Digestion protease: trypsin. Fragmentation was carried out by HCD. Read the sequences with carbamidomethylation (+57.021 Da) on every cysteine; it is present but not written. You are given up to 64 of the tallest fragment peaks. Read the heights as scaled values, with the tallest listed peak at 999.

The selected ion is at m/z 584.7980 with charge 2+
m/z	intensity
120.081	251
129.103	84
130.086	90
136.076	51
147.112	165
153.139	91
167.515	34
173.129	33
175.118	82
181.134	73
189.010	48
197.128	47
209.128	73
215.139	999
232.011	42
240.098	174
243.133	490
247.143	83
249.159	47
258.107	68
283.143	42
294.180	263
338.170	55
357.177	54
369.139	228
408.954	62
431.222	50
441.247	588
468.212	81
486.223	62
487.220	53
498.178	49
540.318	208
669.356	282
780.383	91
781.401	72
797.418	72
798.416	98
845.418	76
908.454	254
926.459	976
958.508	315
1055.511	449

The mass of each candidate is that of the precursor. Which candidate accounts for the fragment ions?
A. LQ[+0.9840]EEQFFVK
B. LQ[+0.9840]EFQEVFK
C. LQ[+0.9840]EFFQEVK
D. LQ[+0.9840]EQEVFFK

Choose D, LQ[+0.9840]EQEVFFK.

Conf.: 0.99
Ions assigned:
m/z 120.08: Imm-F
m/z 129.10: y1-H2O
m/z 130.09: y1-NH3
m/z 147.11: y1
m/z 215.14: a2
m/z 240.10: EQ-H2O internal
m/z 243.13: b2
m/z 247.14: VF internal
m/z 258.11: EQ internal
m/z 294.18: y2
m/z 357.18: QEV internal
m/z 441.25: y3
m/z 540.32: y4
m/z 669.36: y5
m/z 780.38: y6-NH3
m/z 797.42: y6
m/z 908.45: y7-H2O
m/z 926.46: y7
m/z 1055.51: y8